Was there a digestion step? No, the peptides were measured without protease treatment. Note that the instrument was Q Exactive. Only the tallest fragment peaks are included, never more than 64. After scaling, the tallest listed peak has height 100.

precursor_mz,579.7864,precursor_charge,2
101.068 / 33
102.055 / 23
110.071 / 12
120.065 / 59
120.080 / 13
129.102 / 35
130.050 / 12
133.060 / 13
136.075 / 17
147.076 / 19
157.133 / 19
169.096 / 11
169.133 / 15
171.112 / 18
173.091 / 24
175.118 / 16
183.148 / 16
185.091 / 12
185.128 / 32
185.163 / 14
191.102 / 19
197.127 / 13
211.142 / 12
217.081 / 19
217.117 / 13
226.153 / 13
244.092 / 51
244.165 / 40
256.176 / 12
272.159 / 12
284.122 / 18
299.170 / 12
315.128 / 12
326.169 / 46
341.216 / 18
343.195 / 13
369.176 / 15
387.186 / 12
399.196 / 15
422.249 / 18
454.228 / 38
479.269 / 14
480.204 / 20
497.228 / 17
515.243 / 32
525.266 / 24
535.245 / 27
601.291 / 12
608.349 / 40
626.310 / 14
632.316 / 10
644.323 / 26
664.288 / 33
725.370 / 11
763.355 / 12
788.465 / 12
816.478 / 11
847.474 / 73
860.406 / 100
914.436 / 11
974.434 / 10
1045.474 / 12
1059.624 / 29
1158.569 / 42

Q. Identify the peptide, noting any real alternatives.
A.
  LGTDQPLDQAT - secure

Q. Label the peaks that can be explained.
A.
y1-H2O: 102.06
y1: 120.07
b2: 171.11
y2-H2O: 173.09
y2: 191.10
a3: 244.17
b3: 272.16
DQA internal: 315.13
PLD internal: 326.17
b4-H2O: 369.18
b4: 387.19
DQPL internal: 454.23
b5-H2O: 497.23
b5: 515.24
PLDQA internal: 525.27
y6-H2O: 626.31
y6: 644.32
y10: 1045.47

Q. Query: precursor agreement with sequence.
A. The calculated value is m/z 579.7855, and the resulting error is +1.6 ppm.

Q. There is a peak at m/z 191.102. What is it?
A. m/z 191.102 is y2: the last 2 residues (AT), charge 1+.